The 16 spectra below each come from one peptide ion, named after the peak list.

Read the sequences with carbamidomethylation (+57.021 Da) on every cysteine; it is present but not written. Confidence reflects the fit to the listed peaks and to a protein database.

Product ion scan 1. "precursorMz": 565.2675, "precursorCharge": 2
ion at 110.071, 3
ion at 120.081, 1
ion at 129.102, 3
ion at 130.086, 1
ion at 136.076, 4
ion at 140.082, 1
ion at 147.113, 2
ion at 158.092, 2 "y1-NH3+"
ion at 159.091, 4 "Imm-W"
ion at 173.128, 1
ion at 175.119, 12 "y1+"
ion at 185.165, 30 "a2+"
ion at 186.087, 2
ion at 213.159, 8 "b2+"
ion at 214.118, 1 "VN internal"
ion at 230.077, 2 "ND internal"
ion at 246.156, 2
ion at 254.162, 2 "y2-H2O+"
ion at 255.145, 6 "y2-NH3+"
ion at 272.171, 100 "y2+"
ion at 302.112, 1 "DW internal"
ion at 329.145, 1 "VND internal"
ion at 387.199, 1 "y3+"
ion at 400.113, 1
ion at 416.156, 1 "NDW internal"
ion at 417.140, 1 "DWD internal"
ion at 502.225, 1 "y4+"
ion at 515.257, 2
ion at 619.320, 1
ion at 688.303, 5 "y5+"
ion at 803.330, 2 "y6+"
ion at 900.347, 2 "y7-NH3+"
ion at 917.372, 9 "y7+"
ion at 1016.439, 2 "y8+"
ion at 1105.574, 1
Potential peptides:
- IVNDWDDPR (0.99)

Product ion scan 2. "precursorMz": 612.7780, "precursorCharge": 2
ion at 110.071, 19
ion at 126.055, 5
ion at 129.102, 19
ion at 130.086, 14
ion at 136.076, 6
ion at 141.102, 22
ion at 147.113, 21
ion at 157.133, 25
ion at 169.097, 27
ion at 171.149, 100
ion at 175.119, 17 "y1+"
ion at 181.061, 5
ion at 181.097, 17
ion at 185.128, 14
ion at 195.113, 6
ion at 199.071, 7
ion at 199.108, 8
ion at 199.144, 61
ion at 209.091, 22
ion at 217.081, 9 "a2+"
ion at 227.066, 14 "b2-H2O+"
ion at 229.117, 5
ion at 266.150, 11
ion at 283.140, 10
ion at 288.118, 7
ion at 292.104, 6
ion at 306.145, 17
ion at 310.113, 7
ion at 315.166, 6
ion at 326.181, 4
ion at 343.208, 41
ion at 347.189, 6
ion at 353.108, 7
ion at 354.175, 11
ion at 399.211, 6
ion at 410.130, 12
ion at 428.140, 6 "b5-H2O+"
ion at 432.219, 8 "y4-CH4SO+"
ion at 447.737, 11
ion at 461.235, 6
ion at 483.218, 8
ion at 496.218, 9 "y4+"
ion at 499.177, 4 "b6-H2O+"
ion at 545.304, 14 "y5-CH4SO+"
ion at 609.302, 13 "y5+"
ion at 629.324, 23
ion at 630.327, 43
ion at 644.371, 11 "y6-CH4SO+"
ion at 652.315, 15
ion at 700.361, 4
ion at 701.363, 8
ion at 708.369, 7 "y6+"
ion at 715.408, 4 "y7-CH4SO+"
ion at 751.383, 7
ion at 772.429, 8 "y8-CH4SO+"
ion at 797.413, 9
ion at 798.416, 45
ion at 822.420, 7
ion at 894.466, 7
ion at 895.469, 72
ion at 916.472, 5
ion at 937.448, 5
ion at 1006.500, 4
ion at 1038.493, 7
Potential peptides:
- EDGSGAVLSM(ox)SR (0.90)

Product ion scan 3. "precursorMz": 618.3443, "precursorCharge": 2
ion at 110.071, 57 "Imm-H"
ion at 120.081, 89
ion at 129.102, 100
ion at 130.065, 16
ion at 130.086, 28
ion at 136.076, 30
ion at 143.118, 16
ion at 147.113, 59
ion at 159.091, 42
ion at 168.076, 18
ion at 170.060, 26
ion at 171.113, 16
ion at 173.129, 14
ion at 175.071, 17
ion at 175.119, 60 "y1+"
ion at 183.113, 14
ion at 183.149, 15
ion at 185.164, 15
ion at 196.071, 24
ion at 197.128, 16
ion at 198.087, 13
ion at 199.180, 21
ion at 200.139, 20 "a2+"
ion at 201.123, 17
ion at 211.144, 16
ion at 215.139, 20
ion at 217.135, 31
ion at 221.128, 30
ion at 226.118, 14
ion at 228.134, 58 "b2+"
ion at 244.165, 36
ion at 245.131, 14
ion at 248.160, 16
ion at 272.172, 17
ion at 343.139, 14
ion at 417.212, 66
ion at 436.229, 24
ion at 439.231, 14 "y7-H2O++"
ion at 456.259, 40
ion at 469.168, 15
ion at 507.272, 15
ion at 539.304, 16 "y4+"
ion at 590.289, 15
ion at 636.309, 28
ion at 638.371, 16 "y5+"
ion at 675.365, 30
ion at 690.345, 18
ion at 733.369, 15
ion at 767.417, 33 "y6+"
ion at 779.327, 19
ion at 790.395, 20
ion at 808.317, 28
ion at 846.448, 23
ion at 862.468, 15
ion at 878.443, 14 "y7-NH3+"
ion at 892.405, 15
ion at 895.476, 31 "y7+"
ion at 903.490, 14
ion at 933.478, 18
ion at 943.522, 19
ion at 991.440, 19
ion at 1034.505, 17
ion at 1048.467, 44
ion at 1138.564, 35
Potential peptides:
- INIQEVLNHR (0.99)

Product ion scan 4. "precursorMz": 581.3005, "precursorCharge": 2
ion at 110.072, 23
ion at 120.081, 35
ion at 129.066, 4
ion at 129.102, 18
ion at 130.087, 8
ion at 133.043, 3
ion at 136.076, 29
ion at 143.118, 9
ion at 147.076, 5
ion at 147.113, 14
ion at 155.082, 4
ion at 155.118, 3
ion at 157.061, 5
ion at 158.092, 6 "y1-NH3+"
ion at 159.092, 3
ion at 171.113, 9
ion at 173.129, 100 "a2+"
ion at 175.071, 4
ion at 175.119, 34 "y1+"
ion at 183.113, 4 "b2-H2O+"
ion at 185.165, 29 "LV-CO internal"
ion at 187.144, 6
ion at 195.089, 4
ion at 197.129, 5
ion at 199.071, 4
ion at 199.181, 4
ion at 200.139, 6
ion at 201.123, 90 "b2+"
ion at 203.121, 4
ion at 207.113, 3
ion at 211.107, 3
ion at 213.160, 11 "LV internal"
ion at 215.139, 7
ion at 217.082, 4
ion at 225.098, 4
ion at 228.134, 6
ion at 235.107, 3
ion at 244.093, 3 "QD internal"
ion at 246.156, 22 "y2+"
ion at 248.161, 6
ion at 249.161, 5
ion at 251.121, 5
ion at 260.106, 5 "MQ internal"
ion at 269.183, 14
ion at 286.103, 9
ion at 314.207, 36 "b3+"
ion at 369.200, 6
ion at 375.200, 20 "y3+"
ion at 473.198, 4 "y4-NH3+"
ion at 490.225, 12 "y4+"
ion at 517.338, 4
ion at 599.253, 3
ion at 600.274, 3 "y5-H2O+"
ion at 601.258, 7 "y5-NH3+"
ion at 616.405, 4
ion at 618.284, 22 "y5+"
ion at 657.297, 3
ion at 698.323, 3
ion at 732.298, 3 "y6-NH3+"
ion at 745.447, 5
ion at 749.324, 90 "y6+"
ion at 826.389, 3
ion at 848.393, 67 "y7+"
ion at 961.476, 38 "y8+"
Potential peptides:
- SLLVMQDEAR (0.99)

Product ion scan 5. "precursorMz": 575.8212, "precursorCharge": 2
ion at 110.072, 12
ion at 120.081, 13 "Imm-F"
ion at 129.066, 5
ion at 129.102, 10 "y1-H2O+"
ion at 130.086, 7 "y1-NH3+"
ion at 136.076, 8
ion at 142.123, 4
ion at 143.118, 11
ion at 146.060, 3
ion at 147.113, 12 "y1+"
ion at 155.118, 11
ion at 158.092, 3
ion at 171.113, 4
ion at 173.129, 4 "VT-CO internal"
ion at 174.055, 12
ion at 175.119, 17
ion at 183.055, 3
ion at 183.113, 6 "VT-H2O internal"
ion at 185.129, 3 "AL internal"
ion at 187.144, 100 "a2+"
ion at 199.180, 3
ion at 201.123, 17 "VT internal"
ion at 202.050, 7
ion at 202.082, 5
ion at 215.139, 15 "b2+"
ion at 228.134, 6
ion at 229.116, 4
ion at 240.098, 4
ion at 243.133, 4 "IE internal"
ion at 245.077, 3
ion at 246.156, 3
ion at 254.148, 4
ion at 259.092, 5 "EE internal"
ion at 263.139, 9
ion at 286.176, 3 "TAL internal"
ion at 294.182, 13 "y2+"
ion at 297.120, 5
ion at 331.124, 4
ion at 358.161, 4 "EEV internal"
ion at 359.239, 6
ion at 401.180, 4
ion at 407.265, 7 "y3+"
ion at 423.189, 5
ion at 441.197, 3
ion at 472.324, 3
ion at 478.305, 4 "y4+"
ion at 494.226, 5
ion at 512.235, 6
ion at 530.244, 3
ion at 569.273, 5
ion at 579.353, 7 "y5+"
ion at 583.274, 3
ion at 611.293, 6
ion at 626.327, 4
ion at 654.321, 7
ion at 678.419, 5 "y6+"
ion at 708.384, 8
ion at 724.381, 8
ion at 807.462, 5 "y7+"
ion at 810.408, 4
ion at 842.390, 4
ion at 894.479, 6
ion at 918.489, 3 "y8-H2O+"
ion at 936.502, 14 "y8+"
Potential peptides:
- TIEEVTALFK (0.99)

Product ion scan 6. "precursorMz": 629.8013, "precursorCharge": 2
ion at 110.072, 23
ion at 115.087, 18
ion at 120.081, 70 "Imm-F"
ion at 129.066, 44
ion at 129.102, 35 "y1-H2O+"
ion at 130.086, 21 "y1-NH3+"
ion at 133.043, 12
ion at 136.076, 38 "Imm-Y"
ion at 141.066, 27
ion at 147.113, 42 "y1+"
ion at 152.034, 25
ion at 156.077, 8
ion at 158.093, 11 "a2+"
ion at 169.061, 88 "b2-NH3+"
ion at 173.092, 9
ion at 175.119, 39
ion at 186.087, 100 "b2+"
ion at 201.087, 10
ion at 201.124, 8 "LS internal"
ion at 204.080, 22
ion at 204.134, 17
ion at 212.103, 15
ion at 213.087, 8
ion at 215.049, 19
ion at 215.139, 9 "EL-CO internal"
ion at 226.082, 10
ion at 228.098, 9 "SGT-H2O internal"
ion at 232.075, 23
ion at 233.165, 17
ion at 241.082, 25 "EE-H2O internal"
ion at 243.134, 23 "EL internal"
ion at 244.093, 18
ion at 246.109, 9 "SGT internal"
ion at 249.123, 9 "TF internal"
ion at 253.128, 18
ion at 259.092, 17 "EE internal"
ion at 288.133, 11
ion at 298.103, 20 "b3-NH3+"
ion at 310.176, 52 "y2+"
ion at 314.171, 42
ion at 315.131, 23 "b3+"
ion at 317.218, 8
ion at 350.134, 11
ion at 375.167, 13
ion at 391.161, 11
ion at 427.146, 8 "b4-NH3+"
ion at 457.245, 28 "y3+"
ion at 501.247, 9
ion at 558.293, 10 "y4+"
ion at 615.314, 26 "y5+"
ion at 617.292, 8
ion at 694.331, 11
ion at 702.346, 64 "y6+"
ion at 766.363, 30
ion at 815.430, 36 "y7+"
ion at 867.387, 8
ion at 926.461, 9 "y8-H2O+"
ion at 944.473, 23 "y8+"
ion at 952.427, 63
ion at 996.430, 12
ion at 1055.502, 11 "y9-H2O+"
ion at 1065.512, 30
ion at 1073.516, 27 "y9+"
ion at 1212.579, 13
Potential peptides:
- GQEELSGTFYK (0.99)

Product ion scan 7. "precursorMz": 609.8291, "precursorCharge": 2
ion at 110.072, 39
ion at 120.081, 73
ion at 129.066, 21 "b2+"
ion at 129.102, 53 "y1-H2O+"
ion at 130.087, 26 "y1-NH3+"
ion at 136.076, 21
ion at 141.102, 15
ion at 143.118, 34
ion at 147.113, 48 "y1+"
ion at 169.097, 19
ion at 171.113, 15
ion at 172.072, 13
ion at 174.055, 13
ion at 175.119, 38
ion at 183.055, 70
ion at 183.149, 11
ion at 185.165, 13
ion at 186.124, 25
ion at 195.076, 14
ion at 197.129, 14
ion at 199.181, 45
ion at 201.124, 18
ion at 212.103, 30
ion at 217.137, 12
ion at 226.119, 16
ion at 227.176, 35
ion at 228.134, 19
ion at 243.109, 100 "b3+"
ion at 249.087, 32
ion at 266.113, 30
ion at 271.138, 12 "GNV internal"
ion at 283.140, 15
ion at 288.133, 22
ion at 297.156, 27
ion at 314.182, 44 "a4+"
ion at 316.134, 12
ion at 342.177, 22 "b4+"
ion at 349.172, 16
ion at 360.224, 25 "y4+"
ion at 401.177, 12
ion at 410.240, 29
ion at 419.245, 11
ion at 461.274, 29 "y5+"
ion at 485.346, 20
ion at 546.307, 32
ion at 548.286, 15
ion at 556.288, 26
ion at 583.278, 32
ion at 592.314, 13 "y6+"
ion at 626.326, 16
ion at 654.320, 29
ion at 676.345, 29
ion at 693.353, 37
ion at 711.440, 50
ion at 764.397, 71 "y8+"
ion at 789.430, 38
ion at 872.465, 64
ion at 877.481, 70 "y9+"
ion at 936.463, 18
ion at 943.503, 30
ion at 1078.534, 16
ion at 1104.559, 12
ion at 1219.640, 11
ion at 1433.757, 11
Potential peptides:
- AGNVLATMTGGVK (0.99)

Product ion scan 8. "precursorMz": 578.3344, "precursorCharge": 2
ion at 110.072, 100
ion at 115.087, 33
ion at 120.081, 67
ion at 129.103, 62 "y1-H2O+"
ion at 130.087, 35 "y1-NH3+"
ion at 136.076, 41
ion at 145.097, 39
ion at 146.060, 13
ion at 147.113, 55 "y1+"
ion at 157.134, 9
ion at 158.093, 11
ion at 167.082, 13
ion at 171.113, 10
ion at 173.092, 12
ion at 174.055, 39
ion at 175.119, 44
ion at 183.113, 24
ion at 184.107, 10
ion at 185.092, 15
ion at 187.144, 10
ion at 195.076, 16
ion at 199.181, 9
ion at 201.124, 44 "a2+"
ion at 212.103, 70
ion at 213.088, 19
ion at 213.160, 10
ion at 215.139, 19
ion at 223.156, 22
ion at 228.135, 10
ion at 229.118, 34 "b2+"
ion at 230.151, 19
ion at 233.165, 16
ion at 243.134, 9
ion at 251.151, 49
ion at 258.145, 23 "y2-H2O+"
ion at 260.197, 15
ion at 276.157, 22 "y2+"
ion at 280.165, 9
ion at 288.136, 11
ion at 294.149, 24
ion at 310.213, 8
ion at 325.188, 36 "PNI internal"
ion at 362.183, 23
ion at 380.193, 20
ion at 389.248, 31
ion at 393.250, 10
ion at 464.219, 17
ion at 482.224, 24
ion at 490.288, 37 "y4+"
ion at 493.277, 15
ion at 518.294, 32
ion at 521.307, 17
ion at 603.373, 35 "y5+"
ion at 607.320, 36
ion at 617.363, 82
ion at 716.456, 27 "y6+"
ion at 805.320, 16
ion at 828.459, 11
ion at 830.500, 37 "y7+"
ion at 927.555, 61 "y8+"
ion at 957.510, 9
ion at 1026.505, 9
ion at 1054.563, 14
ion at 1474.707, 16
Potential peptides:
- IDPNILTIEK (0.99)

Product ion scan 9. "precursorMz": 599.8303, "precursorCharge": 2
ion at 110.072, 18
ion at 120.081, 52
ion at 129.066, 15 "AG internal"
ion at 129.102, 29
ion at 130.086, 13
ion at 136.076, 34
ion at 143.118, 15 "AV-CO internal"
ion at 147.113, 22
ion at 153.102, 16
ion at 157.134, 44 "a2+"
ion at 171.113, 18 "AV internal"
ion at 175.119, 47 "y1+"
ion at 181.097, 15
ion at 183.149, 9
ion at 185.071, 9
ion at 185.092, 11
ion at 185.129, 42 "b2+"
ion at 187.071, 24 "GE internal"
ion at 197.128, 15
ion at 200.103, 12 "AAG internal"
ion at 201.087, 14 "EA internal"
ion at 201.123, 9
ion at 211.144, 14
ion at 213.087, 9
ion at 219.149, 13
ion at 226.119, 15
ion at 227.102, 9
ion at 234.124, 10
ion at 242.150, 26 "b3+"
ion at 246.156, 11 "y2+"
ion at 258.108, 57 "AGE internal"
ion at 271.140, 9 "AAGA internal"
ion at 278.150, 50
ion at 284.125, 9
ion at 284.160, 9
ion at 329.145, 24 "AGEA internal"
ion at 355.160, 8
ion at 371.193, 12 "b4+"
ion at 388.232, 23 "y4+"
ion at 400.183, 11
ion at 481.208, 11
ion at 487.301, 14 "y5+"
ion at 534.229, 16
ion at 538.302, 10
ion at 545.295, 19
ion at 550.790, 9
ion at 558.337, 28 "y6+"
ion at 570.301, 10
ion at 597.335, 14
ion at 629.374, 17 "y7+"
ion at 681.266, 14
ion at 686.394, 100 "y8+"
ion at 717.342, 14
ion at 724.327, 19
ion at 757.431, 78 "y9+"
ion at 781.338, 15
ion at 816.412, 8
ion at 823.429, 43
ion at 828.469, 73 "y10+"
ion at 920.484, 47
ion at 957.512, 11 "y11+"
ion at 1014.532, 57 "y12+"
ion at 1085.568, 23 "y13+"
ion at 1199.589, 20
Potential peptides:
- IAGEAAGAAVAAAR (0.99)

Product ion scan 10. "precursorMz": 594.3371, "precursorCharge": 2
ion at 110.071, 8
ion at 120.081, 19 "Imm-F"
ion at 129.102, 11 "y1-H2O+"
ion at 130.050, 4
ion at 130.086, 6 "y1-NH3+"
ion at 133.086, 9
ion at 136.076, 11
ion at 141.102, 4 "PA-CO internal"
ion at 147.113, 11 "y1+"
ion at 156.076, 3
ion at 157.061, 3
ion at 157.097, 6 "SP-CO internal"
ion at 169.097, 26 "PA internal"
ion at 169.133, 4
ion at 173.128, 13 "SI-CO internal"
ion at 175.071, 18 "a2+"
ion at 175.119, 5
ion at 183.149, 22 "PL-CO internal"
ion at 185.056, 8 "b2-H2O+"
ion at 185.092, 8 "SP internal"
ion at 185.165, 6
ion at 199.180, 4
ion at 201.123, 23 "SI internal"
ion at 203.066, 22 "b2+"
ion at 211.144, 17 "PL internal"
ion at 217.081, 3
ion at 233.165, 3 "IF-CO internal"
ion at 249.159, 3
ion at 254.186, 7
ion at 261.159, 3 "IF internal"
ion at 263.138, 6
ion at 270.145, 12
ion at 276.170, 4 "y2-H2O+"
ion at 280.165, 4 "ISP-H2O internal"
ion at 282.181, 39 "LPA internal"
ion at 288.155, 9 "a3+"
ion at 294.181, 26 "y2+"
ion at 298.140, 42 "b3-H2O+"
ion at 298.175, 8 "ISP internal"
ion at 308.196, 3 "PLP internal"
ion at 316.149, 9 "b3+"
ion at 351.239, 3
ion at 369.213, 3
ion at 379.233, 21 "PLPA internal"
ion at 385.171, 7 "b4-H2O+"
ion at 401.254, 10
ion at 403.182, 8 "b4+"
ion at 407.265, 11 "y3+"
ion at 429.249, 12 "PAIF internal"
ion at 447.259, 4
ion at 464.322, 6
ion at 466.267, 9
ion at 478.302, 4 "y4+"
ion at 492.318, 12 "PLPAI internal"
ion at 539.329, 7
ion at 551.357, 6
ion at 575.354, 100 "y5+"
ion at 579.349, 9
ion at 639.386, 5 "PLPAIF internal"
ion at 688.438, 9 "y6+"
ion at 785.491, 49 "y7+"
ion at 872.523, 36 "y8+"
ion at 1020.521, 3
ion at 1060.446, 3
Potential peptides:
- DSISPLPAIFK (0.99)

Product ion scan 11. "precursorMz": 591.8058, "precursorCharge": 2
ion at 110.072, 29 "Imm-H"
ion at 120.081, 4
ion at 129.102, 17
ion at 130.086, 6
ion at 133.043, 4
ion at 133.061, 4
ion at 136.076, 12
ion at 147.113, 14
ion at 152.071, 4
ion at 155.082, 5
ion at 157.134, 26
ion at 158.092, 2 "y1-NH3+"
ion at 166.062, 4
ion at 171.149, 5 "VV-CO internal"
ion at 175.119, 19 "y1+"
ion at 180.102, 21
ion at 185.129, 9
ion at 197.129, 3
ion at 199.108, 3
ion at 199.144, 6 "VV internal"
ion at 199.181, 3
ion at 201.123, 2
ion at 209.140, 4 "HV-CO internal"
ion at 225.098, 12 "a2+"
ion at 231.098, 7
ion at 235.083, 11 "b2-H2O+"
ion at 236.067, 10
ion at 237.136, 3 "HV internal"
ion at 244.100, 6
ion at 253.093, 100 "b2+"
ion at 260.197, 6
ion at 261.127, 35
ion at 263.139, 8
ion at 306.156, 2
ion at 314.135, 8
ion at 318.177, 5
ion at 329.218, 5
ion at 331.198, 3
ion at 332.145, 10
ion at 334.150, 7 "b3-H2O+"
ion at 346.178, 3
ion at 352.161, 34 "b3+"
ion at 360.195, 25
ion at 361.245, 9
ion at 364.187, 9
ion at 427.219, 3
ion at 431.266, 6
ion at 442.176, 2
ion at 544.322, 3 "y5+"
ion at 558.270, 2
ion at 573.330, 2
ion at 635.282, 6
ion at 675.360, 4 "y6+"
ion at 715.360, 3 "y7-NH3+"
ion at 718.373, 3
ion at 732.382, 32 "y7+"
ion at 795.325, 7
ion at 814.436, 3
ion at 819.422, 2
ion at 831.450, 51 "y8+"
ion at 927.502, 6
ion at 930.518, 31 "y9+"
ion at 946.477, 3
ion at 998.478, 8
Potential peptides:
- DHVVGMGNVVR (0.99)

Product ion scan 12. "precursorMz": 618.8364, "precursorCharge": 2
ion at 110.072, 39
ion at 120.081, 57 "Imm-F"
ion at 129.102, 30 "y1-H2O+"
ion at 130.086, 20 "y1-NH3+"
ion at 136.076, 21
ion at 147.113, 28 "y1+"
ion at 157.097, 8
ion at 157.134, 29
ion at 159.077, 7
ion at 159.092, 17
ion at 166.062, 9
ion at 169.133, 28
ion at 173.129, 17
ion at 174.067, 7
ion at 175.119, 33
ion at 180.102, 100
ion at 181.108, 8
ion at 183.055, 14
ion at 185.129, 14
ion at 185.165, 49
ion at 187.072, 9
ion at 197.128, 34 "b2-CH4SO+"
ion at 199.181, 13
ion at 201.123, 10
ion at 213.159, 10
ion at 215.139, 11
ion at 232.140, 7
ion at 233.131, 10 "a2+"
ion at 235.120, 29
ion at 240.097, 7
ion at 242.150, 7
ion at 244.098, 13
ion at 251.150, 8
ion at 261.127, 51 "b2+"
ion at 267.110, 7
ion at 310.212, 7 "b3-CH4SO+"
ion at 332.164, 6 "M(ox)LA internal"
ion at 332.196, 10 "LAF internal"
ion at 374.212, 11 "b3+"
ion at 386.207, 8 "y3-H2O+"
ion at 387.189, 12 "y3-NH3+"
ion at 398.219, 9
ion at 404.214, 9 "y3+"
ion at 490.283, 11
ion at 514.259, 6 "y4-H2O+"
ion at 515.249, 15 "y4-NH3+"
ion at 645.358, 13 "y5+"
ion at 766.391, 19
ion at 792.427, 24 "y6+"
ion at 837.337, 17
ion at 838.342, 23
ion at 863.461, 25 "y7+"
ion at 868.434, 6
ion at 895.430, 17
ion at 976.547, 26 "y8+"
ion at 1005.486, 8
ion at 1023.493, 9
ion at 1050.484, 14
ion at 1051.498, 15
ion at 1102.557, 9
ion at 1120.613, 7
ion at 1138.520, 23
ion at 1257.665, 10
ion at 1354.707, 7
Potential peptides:
- LM(ox)LAFLQQEK (0.99)

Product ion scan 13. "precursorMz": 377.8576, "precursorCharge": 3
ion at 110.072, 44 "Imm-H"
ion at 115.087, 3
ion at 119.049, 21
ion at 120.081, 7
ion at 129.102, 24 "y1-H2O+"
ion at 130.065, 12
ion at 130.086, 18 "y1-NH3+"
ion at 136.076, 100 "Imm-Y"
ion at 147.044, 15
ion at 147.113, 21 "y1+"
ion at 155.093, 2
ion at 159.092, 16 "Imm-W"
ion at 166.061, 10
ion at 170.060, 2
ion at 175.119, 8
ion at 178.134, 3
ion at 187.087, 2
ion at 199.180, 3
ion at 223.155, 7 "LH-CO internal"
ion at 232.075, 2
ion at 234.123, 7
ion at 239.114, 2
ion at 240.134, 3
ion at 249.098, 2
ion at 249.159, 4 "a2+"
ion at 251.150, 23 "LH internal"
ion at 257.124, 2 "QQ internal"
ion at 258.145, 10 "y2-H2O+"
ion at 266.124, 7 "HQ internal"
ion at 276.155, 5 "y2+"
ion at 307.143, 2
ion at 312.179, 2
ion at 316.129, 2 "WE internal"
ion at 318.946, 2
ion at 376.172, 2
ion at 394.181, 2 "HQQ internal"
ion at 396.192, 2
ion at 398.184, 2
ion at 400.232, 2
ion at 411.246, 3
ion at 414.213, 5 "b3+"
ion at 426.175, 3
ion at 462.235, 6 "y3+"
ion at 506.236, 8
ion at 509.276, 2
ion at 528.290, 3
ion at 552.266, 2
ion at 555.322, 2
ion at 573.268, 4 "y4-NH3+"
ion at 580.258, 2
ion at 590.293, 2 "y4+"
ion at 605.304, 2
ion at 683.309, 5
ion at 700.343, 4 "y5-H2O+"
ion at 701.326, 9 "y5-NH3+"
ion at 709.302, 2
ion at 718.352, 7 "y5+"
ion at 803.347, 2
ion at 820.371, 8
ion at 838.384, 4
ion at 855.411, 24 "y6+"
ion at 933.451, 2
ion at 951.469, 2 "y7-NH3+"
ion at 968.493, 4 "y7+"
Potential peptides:
- YLHQQWEK (0.99)

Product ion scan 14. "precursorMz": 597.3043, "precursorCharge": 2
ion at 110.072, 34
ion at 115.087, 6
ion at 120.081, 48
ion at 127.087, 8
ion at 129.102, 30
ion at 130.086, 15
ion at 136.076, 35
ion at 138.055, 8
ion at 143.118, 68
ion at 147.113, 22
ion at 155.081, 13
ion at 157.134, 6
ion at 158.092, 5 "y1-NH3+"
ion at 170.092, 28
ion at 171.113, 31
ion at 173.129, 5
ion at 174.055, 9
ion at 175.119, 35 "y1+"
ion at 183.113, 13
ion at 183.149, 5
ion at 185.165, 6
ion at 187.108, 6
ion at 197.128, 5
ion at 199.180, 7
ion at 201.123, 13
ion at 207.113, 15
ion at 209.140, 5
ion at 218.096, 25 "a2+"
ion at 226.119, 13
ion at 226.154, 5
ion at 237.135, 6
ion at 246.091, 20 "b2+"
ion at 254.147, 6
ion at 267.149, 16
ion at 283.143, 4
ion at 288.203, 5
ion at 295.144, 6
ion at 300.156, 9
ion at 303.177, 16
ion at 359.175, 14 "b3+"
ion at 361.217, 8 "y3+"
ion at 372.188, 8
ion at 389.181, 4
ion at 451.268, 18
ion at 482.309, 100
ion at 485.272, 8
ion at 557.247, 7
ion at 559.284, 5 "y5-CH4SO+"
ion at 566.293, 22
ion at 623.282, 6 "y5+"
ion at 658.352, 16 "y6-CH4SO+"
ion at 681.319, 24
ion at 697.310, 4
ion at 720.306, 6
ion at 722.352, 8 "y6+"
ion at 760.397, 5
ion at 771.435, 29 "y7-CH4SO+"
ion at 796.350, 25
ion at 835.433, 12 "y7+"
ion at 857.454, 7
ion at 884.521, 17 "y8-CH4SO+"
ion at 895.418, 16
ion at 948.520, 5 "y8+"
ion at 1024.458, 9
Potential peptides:
- NMILVM(ox)DSVR (0.90)

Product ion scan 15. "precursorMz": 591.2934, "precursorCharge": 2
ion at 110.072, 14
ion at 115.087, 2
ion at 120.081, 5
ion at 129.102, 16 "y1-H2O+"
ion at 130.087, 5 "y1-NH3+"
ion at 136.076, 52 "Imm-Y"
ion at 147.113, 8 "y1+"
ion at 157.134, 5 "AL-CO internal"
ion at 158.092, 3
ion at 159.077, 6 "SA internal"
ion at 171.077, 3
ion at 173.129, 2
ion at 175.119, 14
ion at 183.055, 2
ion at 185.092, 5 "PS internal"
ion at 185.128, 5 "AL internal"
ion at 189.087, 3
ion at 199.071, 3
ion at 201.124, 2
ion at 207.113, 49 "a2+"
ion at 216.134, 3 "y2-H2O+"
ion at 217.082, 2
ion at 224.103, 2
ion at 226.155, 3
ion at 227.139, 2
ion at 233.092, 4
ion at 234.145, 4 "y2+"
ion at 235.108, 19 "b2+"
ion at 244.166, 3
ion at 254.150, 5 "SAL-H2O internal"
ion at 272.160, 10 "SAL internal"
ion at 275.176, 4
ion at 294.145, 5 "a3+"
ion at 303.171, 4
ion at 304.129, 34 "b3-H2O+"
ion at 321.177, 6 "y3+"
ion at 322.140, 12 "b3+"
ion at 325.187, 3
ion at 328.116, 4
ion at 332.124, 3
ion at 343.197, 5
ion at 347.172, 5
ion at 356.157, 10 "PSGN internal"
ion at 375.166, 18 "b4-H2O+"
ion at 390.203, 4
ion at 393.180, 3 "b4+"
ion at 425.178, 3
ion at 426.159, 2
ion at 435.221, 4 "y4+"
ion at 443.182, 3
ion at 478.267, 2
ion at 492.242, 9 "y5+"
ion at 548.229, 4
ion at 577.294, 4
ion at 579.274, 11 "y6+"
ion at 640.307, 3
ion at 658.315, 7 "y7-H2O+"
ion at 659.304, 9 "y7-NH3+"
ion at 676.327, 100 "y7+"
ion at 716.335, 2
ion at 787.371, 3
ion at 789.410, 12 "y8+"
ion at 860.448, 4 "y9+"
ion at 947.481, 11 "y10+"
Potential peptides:
- AYSALPSGNSSK (0.99)

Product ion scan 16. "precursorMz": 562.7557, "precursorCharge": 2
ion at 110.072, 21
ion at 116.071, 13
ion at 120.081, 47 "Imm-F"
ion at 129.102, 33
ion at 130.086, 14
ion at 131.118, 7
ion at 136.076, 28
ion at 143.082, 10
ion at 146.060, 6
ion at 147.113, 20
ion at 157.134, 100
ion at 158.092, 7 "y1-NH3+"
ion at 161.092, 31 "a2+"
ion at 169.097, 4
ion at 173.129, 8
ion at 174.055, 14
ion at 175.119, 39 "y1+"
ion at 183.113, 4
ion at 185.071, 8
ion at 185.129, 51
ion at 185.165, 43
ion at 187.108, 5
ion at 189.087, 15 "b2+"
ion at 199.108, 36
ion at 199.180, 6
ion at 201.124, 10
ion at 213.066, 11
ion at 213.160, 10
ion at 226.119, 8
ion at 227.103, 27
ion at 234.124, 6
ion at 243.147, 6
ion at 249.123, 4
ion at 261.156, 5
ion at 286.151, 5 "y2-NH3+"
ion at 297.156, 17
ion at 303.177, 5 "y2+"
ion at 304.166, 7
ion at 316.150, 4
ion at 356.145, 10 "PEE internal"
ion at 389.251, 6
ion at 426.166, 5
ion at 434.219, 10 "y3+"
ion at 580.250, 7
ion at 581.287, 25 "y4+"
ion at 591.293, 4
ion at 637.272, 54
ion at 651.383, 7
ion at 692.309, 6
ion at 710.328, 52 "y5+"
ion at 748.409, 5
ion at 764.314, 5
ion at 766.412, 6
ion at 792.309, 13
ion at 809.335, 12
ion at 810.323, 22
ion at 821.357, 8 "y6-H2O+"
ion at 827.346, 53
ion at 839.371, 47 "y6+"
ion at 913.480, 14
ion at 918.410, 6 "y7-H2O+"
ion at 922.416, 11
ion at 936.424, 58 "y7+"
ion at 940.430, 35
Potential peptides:
- TSPEEFMQR (0.99)

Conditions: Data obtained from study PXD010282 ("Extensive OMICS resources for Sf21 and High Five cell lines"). Species in the dataset: Spodoptera frugiperda and Trichoplusia ni. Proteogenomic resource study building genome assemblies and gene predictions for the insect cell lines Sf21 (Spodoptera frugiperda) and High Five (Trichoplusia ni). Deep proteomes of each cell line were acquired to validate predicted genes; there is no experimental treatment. Proteins were digested with trypsin. Fragment m/z values are singly charged equivalents where a charge could be assigned, and as recorded otherwise.